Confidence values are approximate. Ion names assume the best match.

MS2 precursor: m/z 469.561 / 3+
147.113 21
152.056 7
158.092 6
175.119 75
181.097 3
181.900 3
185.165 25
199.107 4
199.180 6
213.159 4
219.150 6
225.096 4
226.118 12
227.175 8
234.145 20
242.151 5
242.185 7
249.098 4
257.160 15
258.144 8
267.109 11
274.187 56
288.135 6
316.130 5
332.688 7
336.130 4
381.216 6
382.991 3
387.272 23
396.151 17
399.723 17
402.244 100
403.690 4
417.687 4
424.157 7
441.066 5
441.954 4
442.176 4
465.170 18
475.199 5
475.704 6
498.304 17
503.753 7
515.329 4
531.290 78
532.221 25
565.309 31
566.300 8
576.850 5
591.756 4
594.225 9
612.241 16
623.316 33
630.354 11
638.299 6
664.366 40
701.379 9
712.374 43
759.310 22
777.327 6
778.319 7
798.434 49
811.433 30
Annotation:
y1: 175.119
y2: 274.187
y4: 402.244
y5: 531.290
y6: 630.354
b2: 267.109
b3: 396.151
b6: 777.327
y1-NH3: 158.092
y2-NH3: 257.160
b2-H2O: 249.098
b5-H2O: 612.241
b6-H2O: 759.310
Suggested sequence: EHEFSFVEGAVR
Certainty: firm
Mods: none
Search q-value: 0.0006
Protein: Protein let-418 (let-418, G5EBZ4)
Position in protein: 694-705
Measured neutral mass: 1405.661 Da

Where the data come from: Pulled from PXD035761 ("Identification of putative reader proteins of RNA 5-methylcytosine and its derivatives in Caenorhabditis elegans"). This one is from Caenorhabditis elegans. Recorded for this sample: material: whole worm lysate, RNA bait pulldown; time: gravid adult; medium: NGM plates with E. coli HB101. Peptides were produced with trypsin as the protease. Data were collected on Q Exactive. Multiply charged fragments may be listed at their singly charged m/z, since the data were charge-deconvoluted.